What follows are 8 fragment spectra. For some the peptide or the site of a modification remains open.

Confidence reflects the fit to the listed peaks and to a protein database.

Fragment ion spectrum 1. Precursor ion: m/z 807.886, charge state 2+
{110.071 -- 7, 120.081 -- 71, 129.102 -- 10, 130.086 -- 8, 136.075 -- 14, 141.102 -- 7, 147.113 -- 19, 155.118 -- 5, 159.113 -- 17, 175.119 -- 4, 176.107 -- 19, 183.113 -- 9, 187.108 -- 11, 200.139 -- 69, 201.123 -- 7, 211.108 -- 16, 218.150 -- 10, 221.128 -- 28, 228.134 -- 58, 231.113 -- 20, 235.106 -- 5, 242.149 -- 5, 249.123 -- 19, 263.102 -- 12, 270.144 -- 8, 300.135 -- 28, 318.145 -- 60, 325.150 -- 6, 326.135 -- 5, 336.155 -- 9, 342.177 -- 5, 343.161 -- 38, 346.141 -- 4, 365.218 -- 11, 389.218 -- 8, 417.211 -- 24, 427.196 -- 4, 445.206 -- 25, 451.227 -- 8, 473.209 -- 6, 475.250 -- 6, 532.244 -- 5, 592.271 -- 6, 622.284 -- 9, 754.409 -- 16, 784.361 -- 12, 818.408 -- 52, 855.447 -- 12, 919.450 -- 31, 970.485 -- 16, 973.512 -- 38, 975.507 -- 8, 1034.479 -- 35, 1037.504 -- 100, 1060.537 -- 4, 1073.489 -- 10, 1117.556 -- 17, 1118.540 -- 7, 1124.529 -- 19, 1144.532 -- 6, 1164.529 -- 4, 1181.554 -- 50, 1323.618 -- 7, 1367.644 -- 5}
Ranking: {"NLDFSPGVNM[Oxidation]QTFK at M+1": "highly likely"}
Ions assigned:
- imm. F, 120.081
- y1-H2O, 129.102
- y1-NH3, 130.086
- y1, 147.113
- a2, 200.139
- b2-NH3, 211.108
- b2, 228.134
- b3-H2O, 325.150
- b3-NH3, 326.135
- b3, 343.161
- b4-NH3, 473.209
- y6, 784.361
- y9-CH4SO, 973.512
- y9, 1037.504
- y10-CH4SO, 1060.537
- y10, 1124.529

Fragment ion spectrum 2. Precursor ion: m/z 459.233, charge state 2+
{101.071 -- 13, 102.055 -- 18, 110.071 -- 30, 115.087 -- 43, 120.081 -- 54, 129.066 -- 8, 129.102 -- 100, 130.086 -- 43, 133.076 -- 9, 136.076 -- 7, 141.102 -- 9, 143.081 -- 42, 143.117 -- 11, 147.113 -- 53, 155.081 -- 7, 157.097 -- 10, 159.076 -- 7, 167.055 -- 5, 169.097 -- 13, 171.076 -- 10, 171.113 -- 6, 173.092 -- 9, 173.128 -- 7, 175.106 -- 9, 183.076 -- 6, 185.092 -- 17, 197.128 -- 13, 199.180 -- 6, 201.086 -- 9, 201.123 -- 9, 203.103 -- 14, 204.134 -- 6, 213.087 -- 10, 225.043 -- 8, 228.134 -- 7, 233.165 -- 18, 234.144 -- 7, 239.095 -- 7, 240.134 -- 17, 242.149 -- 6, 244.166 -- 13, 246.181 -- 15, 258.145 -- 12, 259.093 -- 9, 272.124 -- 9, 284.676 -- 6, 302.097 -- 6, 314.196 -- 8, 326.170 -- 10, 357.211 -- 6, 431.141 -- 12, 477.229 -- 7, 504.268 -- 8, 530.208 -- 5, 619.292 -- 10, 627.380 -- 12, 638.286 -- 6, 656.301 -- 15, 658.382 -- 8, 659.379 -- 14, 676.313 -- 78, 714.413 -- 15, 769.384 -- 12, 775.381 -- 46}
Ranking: {"AAVGDEEVK": "almost certain"}
Ions assigned:
- imm. E, 102.055
- a2, 115.087
- y1-H2O, 129.102
- y1-NH3, 130.086
- b2, 143.081
- y1, 147.113
- internal AVG, 228.134
- b3, 242.149
- y2, 246.181
- internal VGD, 272.124
- internal GDE, 302.097
- y3-H2O, 357.211
- internal GDEE, 431.141
- y4, 504.268
- y5, 619.292
- y6, 676.313
- y7, 775.381

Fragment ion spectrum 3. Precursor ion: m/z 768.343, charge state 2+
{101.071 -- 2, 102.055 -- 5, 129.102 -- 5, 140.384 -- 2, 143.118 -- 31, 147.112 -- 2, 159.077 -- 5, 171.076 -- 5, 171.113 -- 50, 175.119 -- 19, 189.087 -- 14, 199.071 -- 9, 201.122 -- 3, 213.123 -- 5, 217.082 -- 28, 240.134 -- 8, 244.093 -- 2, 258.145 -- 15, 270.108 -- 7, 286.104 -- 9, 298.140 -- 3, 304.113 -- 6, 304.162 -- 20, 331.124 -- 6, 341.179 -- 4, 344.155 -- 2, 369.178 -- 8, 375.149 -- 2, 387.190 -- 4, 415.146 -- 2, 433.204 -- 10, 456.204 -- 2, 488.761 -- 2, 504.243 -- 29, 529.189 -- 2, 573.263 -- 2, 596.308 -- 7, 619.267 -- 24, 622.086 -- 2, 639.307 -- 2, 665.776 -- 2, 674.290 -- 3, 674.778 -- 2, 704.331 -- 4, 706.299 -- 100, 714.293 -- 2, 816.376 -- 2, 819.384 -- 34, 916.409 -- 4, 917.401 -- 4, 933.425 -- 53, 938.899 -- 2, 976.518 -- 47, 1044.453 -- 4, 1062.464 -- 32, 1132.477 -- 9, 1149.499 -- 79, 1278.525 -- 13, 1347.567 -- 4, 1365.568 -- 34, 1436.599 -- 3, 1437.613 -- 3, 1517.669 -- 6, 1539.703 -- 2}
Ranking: {"VASESENLSDAEER": "almost certain"}
Ions assigned:
- imm. E, 102.055
- a2, 143.118
- internal AS, 159.077
- b2, 171.113
- y1, 175.119
- internal SE-CO, 189.087
- internal SE-H2O, 199.071
- internal LS, 201.122
- internal SE, 217.082
- b3-H2O, 240.134
- internal EN, 244.093
- b3, 258.145
- internal SES-H2O, 286.104
- internal SES, 304.113
- y2, 304.162
- internal SEN, 331.124
- b4-H2O, 369.178
- internal ASES, 375.149
- b4, 387.190
- y3, 433.204
- b5-H2O, 456.204
- y4, 504.243
- y5, 619.267
- y12-H2O++, 674.290
- y12-NH3++, 674.778
- y6, 706.299
- y7, 819.384
- y8, 933.425
- y9-H2O, 1044.453
- y9, 1062.464
- y10-NH3, 1132.477
- y10, 1149.499
- y12-H2O, 1347.567
- y12, 1365.568
- y13, 1436.599
- y13 M+1, 1437.613

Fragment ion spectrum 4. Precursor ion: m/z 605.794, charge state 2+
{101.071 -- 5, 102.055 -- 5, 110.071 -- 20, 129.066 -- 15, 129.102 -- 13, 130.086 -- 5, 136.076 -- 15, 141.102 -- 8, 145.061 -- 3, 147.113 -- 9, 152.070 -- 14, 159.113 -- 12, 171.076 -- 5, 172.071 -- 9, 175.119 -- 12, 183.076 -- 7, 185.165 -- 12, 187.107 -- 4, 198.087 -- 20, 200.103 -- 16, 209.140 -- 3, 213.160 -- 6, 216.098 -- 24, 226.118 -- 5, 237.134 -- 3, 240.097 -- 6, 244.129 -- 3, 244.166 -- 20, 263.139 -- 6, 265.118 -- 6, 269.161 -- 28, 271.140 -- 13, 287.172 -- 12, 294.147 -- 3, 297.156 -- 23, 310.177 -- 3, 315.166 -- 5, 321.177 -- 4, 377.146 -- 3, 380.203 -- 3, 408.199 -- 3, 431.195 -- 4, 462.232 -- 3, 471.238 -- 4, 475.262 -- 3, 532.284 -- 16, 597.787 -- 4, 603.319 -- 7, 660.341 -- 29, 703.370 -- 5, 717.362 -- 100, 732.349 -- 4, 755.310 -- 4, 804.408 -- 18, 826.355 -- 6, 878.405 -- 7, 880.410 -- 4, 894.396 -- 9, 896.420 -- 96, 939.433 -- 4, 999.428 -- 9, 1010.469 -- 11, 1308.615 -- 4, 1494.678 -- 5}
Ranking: {"AQALASDQDYK at M+1": "highly likely"}
Ions assigned:
- imm. Q, 101.071
- y1-H2O, 129.102
- y1-NH3, 130.086
- imm. Y, 136.076
- y1, 147.113
- b2-NH3, 183.076
- b2, 200.103
- b3, 271.140
- y2, 310.177
- y6, 755.310
- y7, 826.355
- y8, 939.433
- y9, 1010.469

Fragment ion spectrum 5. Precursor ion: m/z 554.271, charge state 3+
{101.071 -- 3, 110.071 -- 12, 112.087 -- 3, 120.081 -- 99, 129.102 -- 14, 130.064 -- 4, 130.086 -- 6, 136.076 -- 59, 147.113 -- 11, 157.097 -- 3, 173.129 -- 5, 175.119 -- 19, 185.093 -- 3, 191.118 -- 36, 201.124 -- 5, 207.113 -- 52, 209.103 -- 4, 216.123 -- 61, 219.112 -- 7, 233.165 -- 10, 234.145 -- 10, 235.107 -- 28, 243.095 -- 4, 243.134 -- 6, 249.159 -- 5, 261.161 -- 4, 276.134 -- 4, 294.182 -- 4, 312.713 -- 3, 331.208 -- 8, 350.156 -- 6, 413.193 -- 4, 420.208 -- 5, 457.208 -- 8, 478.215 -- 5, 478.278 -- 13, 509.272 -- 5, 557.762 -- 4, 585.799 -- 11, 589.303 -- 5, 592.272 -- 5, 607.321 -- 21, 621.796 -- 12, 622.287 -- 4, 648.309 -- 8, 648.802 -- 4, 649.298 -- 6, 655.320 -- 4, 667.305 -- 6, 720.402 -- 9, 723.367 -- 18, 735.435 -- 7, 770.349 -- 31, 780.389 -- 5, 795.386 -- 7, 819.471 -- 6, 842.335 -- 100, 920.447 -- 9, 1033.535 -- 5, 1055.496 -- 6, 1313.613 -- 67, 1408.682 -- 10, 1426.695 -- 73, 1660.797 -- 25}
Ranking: {"AYLAGAAADVIEFGVR with a calcium ion in place of two protons (+37.947 Da) (unlocalised)": "highly likely"}
Ions assigned:
- imm. R-NH3, 112.087
- imm. F, 120.081
- internal GV-CO, 129.102
- imm. Y, 136.076
- internal GV, 157.097
- y1, 175.119
- a2, 207.113
- b2, 235.107
- internal IE, 243.134
- y3, 331.208
- y8-NH3++, 478.215
- y4, 478.278
- y10++, 557.762
- y5-H2O, 589.303
- y5, 607.321
- y12++, 621.796
- y13-H2O++, 648.309
- y13-NH3++, 648.802
- y13-NH3++ M+1, 649.298
- y6, 720.402
- y15++, 795.386
- y7, 819.471
- b9, 842.335
- y13, 1313.613
- y14-H2O, 1408.682
- y14, 1426.695
- p, 1660.797

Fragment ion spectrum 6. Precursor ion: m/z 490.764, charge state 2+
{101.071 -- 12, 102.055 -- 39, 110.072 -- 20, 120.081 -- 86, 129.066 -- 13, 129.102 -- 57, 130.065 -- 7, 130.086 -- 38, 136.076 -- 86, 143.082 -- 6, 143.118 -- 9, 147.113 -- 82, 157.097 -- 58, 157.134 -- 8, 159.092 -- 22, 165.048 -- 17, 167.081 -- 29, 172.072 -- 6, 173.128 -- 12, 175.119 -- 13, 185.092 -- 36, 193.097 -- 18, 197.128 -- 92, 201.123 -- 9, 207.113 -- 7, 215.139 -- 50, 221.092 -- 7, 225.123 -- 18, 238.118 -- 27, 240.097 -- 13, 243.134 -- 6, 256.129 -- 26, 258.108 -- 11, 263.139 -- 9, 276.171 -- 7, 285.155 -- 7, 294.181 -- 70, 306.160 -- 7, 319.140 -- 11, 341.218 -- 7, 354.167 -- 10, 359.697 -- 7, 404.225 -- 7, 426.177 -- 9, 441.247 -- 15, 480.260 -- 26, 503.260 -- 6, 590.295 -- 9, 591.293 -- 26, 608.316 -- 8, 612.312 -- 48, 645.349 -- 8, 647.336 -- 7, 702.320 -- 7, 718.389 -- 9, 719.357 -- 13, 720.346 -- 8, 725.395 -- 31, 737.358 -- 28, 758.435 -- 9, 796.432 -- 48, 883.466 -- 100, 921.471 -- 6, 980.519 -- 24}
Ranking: {"PSAIGNFFK": "almost certain"}
Ions assigned:
- imm. F, 120.081
- y1-H2O, 129.102
- y1-NH3, 130.086
- y1, 147.113
- a2, 157.097
- b2-H2O, 167.081
- internal GN, 172.072
- b2, 185.092
- b3-H2O, 238.118
- b3, 256.129
- y2-H2O, 276.171
- internal IGN, 285.155
- y2, 294.181
- internal GNF, 319.140
- y3, 441.247
- y5, 612.312
- y6, 725.395
- y7, 796.432
- y8, 883.466
- p, 980.519

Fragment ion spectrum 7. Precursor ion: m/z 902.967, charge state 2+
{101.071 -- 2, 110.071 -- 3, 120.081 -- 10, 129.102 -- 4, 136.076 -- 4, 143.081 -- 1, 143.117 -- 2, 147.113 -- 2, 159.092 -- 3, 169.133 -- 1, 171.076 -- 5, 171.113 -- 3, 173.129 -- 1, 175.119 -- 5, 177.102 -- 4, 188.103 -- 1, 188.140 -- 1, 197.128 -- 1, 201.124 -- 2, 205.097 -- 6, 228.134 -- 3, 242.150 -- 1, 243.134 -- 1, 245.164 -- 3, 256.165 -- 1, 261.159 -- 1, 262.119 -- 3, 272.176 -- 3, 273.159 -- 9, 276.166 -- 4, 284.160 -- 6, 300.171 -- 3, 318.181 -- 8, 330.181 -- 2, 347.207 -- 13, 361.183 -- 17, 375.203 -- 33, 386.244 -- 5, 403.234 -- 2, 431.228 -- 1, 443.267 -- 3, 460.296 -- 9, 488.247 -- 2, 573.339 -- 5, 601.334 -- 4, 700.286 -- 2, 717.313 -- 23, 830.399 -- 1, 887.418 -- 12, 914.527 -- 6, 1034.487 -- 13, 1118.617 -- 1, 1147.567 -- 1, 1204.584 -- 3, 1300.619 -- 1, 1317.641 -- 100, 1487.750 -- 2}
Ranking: {"GFIGIP[Oxidation]GLFGLP[Oxidation]GADGER": "less likely", "GFIGIP[Oxidation]GIFGLP[Oxidation]GADGER": "less likely"}
I/L variants: identical fragment masses.
Ions assigned, taking the likeliest candidate:
- imm. F, 120.081
- internal P[Oxidation]G-CO, 143.081
- internal IG-CO, 143.117
- internal P[Oxidation]G, 171.076
- internal IG, 171.113
- y1, 175.119
- a2, 177.102
- b2, 205.097
- internal FI, 261.159
- internal GIP[Oxidation], 284.160
- b3-H2O, 300.171
- b3, 318.181
- a4, 347.207
- y3, 361.183
- b4, 375.203
- internal P[Oxidation]GLF, 431.228
- internal P[Oxidation]GLFG, 488.247
- a6, 573.339
- b6, 601.334
- y7-NH3, 700.286
- y7, 717.313
- y8, 830.399
- y9, 887.418
- y10, 1034.487
- y11, 1147.567
- y12, 1204.584
- y13-NH3, 1300.619
- y13, 1317.641
- y15, 1487.750

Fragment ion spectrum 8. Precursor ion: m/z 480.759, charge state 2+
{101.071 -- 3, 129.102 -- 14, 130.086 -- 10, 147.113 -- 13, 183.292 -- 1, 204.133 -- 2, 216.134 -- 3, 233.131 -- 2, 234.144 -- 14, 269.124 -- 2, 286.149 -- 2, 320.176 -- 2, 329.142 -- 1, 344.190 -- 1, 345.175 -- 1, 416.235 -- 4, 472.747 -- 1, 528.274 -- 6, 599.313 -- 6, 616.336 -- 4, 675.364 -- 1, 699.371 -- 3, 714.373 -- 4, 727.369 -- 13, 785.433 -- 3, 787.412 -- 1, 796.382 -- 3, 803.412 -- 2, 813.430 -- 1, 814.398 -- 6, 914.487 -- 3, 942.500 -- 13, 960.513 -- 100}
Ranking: {"ERIEAQSK": "almost certain"}
Ions assigned:
- imm. Q, 101.071
- y1-H2O, 129.102
- y1-NH3, 130.086
- y1, 147.113
- y2-H2O, 216.134
- y2, 234.144
- b2-NH3, 269.124
- b2, 286.149
- internal EAQ, 329.142
- y3-H2O, 344.190
- y3-NH3, 345.175
- y7++, 416.235
- b4, 528.274
- b5, 599.313
- y6, 675.364
- a6, 699.371
- b6, 727.369
- b7-H2O, 796.382
- b7, 814.398
- p, 960.513

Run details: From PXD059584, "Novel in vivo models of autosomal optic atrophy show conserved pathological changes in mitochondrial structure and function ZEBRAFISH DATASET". Taxonomy: Danio rerio. The study tests how loss of Opa1, the gene behind autosomal optic atrophy, affects mitochondrial proteins in vivo, using zebrafish opa1 crispant larvae. Heads of opa1 crispant and buffer-injected control larvae at about 123 hours post fertilisation were compared by label-free proteomics. Enzymatic digestion was performed using trypsin. Acquired on Q Exactive. The peak lists were processed by MaxQuant, which moves fragments of known charge to their 1+ m/z.